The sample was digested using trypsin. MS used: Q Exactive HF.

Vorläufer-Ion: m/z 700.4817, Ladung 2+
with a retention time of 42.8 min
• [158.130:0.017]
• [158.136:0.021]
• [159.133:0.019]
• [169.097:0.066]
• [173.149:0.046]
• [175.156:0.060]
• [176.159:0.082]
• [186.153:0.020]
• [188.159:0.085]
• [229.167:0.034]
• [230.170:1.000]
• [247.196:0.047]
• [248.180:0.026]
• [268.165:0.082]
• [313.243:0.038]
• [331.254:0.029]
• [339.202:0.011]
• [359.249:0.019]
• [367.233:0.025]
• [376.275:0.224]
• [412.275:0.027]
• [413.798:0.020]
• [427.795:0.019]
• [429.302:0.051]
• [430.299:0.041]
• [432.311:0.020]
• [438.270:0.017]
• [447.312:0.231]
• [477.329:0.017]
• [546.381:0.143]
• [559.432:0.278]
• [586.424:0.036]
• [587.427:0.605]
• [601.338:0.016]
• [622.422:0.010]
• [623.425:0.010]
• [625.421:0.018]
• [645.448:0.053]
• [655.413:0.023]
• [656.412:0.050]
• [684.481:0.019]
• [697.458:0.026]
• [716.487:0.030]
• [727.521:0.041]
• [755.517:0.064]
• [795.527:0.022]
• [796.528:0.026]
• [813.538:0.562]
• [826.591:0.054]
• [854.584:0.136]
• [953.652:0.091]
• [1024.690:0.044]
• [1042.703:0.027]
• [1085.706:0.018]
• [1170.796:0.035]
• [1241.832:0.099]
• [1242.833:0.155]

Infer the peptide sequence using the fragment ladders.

The precursor is at m/z 700.4817, its charge is 2+, and its neutral mass is 1398.949 Da.

From a start of water plus a proton (19.018), the y ions read from the C-terminal end:
y1 376.275: +357.257 = K(+229.16)
y2 447.312: +71.037 = A
y3 546.381: +99.069 = V
y4 645.448: +99.067 = V
y5 716.487: +71.039 = A
y6 813.538: +97.051 = P
What is left from the last y ion to MH+: 586.42 = K(+229.16) with the terminal +229.16

The b-ion series, read from the N-terminus, with a start of 1.007 (one proton):
b1 587.427: +586.420 = K(+229.16) with the terminal +229.16
b2 684.481: +97.054 = P
b3 755.517: +71.036 = A
b4 854.584: +99.067 = V
b5 953.652: +99.068 = V
b6 1024.690: +71.038 = A
From the final b ion to the whole peptide (MH+ minus water): 357.26 = K(+229.16)

This spectrum was matched to (tmt)-K(tmt)PAVVAK(tmt), which has a computed mass of 1398.953 Da.

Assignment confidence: near certain, 99%
Annotation: y1 at 376.275 | y2 at 447.312 | y3 at 546.381 | y4 at 645.448 | y5 at 716.487 | y6 at 813.538 | b1 at 587.427 | b2 at 684.481 | b3 at 755.517 | b4 at 854.584 | b4 2+ at 427.795 | b5 at 953.652 | b5 2+ at 477.329 | b6 at 1024.690 | y1-NH3 at 359.249 | y2-H2O at 429.302 | a1 at 559.432 | a3 at 727.521 | a4 at 826.591 | int(PA) at 169.097 | int(PAV) at 268.165 | int(PAVV) at 367.233 | int(PAVVA) at 438.270 | tag ion at 230.170